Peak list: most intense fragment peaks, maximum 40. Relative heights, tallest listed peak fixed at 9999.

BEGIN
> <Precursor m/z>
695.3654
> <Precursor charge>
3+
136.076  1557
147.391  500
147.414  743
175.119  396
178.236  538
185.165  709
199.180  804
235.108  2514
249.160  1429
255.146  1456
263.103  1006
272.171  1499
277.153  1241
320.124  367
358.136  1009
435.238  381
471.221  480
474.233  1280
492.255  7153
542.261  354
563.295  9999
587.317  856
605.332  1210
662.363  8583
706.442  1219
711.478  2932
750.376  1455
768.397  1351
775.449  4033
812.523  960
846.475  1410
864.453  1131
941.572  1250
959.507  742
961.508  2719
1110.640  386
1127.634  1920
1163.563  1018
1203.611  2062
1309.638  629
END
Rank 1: IYNTLYIGGQDALVAGYPR (near certain, 99%)
Chemical formula: C96H146N24O28; Explained intensity: 74%; Cleavages seen: 13 of 18
Matched peaks: 563.295 is y5; 662.363 is y6; 492.255 is y4; 775.449 is y7; 961.508 is y9; 1203.611 is y12; 136.076 is immonium Y; 272.171 is y2; 255.146 is y2-17; 750.376 is b6-18; 249.160 is a2; 846.475 is y8; 768.397 is b6; 474.233 is b4-18; 277.153 is b2; 605.332 is b5; 864.453 is b7-17; 358.136 is int GGQD; 587.317 is b5-18; 1309.638 is b12; 175.119 is y1; 435.238 is y3

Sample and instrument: Species in the dataset: Spodoptera frugiperda and Trichoplusia ni. Experimental condition: strain: High Five; material: cells; extract: tryptic peptides, high pH reversed-phase prefractionated; method: MaxQuant Andromeda peak list, HCD FTMS. The proteins were cleaved with trypsin. Charge deconvolution was applied to those fragments whose charge was readable.